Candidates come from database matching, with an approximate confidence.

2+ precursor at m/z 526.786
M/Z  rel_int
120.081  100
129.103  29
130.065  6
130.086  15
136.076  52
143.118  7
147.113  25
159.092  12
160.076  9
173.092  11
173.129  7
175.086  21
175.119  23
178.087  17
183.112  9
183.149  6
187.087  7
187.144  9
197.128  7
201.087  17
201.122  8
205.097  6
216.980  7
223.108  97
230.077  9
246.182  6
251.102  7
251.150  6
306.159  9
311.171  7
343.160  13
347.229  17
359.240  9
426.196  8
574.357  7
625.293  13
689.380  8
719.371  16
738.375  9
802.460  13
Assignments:
147.11: y1 +K
246.18: y2 +V
347.23: y3 +T
574.36: y5 +NI
689.38: y6 +D
802.46: y7 +L
251.10: b2 +SY
129.10: y1-H2O
130.09: y1-NH3
223.11: a2
343.16: internal LDN
136.08: imm Y
Proposed peptides:
* SYLDNITVK [secure, 99%]
Molecular formula: C47H77N11O16; Calculated monoisotopic mass: 1051.5550 Da; Share of listed intensity explained: 44%; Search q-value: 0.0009; Residues whose order the peaks leave open: S1-Y2, N5-I6

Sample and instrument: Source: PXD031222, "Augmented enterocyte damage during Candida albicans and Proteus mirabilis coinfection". Species listed for the study: Candida albicans and Proteus mirabilis HI4320. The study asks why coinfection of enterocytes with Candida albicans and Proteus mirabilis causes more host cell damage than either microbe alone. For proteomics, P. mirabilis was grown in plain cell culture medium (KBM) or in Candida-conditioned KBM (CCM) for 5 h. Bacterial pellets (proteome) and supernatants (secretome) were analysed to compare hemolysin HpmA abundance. Sample details: strain: HI4320; medium: KBM cell culture medium; treatment: none (unconditioned medium); time: 5 h. Proteins were digested with trypsin. Acquired on Q Exactive HF.